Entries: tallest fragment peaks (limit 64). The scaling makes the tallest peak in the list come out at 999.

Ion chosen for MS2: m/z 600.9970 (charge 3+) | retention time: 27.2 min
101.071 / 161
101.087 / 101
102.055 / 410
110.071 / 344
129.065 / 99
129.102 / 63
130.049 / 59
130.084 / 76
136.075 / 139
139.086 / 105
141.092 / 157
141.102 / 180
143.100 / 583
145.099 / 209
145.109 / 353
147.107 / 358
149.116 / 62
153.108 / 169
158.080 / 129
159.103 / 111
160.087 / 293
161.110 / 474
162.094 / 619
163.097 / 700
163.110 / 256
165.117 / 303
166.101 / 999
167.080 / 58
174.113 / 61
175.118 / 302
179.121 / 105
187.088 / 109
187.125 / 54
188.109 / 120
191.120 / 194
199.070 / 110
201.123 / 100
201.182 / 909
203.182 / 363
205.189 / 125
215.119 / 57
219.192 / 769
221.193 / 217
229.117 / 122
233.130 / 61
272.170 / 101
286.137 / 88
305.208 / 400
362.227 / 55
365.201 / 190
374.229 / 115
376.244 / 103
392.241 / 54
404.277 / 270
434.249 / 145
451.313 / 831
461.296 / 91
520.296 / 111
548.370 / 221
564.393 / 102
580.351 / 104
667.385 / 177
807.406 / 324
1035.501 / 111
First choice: (itraq8)-VGGSSDVEVSEK(itraq8) [90%]
Mods: an iTRAQ 8-plex tag on the N-terminus and an iTRAQ 8-plex tag on K12; Chemical formula: C62[13C]14H129N19[15N]2O28; Monoisotopic mass: 1799.9726 Da; Precursor error: -1.9 ppm; Explained intensity: 17%; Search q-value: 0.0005; Organism: Drosophila melanogaster; Precursor neutral mass: 1799.969 Da
Ion assignments:
y1 451.313
y2 580.351
y3 667.385
b1 404.277
b2 461.296
b6 807.406
immonium E 102.055
tag ion 305.208

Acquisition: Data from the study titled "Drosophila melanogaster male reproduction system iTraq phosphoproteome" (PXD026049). In terms of species, the sample is from Drosophila melanogaster. Experimental condition: material: male reproductive system (testis, accessory gland, ejaculatory duct, ejaculatory bulb); extract: TiO2 phosphopeptide enrichment; mixed conditions: Wolbachia wMel-infected and uninfected males, 3 replicates each. Digestion: trypsin. Precursors were fragmented using HCD; instrument: Q Exactive HF.